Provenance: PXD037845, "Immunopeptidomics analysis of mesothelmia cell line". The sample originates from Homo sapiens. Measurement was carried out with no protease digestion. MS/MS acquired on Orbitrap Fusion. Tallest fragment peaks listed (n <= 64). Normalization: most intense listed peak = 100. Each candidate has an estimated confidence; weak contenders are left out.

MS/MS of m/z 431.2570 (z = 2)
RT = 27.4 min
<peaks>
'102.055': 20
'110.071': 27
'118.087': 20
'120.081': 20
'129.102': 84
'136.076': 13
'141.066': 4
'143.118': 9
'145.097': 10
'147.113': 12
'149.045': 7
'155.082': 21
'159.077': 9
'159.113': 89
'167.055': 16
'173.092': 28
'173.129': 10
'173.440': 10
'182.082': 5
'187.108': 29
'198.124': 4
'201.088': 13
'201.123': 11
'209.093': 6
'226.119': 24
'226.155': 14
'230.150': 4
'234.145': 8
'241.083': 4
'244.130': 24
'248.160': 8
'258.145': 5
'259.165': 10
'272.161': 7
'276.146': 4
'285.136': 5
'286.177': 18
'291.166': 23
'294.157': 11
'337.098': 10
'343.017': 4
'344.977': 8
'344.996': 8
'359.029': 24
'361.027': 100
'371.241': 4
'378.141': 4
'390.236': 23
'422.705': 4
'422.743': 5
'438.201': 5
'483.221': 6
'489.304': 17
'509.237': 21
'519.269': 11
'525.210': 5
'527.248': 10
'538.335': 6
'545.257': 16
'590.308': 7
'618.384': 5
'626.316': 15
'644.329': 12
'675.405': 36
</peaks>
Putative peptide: SVSVVVGSK 0.99
Formula: C37H68N10O13 | Monoisotopic mass: 860.4967 Da | Intensity explained: 39% | Bond coverage: 6 of 8 | Protein's organism: Homo sapiens | Neutral mass: 860.499 Da
Annotated peaks:
- 147.113: y1
- 234.145: y2
- 291.166: y3
- 390.236: y4
- 489.304: y5
- 675.405: y7
- 187.108: b2
- 129.102: y1-H2O
- 286.177: y6-NH3^2+
- 159.113: a2
- 422.743: precursor-NH3^2+
- 226.119: internal-VGS-H2O
- 244.130: internal-VGS